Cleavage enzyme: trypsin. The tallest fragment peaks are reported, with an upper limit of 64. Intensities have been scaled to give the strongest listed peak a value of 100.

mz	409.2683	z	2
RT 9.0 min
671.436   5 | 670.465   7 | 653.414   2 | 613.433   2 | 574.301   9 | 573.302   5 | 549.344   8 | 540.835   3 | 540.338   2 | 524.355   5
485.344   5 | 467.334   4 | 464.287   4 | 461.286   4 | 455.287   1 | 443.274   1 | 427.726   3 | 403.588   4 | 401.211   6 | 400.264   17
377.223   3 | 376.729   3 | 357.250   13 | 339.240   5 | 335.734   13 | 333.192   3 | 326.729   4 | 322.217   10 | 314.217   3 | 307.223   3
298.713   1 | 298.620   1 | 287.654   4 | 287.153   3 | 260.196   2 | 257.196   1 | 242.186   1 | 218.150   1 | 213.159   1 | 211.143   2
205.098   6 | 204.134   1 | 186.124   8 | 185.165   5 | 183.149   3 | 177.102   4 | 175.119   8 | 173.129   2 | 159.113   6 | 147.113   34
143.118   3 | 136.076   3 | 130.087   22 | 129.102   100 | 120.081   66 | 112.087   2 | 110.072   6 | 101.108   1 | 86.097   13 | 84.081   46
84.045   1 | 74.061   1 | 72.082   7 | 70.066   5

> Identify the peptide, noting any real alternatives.
FGKKPIK
Confidence in the match: confident, 99%

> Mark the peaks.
{"147.113": "y1", "260.196": "y2", "357.250": "y3", "485.344": "y4", "613.433": "y5", "307.223": "y5^2", "670.465": "y6", "335.734": "y6^2", "205.098": "b2", "333.192": "b3", "461.286": "b4", "129.102": "y1-H2O", "130.087": "y1-NH3", "242.186": "y2-H2O", "339.240": "y3-H2O", "467.334": "y4-H2O", "298.713": "y5-NH3^2", "443.274": "b4-H2O", "653.414": "b6-H2O", "177.102": "a2", "400.264": "p-H2O^2", "183.149": "internal-PI-CO", "186.124": "internal-GK", "211.143": "internal-PI", "257.196": "internal-KK", "314.217": "internal-GKK", "70.066": "immonium P", "84.081": "immonium K-NH3", "86.097": "immonium L/I", "101.108": "immonium K", "120.081": "immonium F"}

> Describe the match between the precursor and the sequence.
The mass error is -0.1 ppm, as the calculated m/z is 409.2684.